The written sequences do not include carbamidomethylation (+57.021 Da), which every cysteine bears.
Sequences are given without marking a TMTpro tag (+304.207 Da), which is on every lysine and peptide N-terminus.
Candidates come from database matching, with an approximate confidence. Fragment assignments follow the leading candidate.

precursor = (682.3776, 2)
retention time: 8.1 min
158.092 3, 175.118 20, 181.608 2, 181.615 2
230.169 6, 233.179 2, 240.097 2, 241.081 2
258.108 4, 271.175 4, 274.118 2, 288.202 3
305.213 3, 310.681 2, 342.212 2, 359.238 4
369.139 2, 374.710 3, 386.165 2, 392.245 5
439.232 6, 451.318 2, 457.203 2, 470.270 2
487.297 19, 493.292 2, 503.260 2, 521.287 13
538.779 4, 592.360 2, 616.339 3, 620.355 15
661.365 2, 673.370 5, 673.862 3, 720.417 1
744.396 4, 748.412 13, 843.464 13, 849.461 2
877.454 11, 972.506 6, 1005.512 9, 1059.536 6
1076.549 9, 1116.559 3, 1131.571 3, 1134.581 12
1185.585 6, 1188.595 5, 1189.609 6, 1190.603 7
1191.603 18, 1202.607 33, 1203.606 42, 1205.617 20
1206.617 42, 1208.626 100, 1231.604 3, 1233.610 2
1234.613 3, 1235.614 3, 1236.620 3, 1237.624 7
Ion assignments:
y1 +R	175.118
y2 +I	288.202
y3 +A	359.238
y4 +Q	487.297
y5 +E	616.339
y6 +Q	744.396
y7 +V	843.464
y8 +E	972.506
b1 +S	392.245
b2 +E	521.287
b3 +V	620.355
b4 +Q	748.412
b5 +E	877.454
b6 +Q	1005.512
b7 +A	1076.549
y1-17	158.092
y2-17	271.175
y3-17	342.212
y4-17	470.270
a2	493.292
a3	592.360
a4	720.417
a5	849.461
p-18(2+)	673.370
p-17(2+)	673.862
internal-QEQ	386.165
internal-QEQA	457.203
intact tag	305.213
Proposed peptide: SEVQEQAIR
Estimated probability: 99%
Chemical formula: C51[13C]7H99N15[15N]2O20
Calculated mass: 1362.7428 Da
Precursor error: -1.6 ppm
Intensity explained: 33%
Bonds covered: 8 of 8
From protein: Coiled-coil domain-containing glutamate-rich protein 2 (CCER2, I3L3R5)
Protein's organism: Homo sapiens

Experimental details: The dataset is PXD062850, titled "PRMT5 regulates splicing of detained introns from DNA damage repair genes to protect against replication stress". The sample was obtained from Homo sapiens. Experimental condition: material: Merkel cell carcinoma cells. The protein sample was treated with trypsin for digestion. Instrument: Orbitrap Eclipse; fragmentation: HCD.